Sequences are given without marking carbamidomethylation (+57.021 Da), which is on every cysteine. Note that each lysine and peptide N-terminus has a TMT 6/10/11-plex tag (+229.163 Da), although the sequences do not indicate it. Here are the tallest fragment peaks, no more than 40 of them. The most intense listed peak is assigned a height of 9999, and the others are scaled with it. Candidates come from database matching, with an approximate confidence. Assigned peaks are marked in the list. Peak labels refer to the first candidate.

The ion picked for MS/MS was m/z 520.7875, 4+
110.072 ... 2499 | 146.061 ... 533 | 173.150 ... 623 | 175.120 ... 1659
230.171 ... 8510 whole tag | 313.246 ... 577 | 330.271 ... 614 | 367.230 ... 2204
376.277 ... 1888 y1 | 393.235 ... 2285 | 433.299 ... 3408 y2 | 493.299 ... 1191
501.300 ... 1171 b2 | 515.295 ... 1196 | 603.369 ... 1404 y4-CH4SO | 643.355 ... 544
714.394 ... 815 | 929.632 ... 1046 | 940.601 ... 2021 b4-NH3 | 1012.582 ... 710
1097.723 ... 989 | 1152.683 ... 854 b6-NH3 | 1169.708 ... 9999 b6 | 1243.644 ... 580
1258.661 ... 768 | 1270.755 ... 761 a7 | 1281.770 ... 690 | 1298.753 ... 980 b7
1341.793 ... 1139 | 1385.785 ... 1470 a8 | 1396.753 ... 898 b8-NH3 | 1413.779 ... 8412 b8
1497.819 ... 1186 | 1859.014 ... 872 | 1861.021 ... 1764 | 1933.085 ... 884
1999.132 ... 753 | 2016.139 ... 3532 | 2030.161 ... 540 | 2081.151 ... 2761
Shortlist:
#1 RDVKPDEDM[Oxidation]SGK, probability 99%
PTMs: oxidation on M9; Formula: C79[13C]12H153N20[15N]3O29S; Monoisotopic mass: 2079.1239 Da; Error: -1.4 ppm; Matched intensity: 56%; Bonds covered: 6 of 11; Source protein: Sickle tail protein homolog (KIAA1217, Q5T5P2); Order not fixed by the main ion series: R1-D2, V3-D6, M9-S10

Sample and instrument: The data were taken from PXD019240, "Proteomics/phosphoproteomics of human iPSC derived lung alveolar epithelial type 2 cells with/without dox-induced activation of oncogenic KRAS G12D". Organism(s): Homo sapiens. Sample details: strain: iPSC line with NKX2-1 GFP and SFTPC tdTomato reporters; material: iPSC-derived alveolar epithelial type 2 cells; genotype: doxycycline-inducible KRAS G12D in AAVS1; extract: whole proteome; tmt mix: doxycycline vs vehicle. Digestion protease: trypsin. Acquisition instrument: Q Exactive HF-X. Fragment m/z values are singly charged equivalents where a charge could be assigned, and as recorded otherwise.